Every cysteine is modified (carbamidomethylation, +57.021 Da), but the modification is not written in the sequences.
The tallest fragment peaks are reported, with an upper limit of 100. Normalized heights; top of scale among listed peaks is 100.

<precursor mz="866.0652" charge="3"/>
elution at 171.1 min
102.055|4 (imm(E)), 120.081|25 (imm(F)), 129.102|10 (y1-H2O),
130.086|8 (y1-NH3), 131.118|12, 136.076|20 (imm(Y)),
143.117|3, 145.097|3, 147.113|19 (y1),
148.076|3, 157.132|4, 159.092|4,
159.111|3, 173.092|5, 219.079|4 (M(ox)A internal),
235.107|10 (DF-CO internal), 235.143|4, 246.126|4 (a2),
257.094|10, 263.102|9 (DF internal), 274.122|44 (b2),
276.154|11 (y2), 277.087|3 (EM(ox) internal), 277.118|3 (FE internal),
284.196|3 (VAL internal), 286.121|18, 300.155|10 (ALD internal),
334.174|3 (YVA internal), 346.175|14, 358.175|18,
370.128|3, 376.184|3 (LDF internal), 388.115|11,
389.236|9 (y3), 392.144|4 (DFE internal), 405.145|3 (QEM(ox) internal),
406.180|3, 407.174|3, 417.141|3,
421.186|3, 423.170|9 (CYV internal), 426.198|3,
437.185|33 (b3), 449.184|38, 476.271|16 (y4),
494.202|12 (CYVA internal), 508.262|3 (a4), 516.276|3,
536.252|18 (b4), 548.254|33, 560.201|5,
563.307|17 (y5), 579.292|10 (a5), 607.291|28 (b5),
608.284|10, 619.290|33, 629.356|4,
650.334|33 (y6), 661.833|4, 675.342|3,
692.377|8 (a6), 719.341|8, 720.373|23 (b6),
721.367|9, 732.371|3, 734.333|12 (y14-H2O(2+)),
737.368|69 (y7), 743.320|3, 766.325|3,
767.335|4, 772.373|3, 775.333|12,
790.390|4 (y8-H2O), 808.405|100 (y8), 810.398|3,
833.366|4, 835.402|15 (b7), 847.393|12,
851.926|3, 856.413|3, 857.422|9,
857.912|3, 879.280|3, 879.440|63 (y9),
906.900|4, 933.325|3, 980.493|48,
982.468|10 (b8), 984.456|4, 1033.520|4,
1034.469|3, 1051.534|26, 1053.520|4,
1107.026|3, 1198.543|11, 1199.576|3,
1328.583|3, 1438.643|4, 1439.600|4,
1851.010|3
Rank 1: LCYVALDFEQEM(ox)AMAASSSSLEK
Conf.: 0.65
Competing matches: LCYVALDFEQEMAM(ox)AASSSSLEK, probability 0.25
Too few site-determining ions to place the modification firmly.
Protein's organism: Homo sapiens
Observed mass: 2595.174 Da

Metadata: Taxonomy: Homo sapiens. Conditions of this sample: material: colorectal tissue, microdissected cells (FFPE); clinical group: normal mucosa. Protease used: trypsin. Fragmentation | HCD.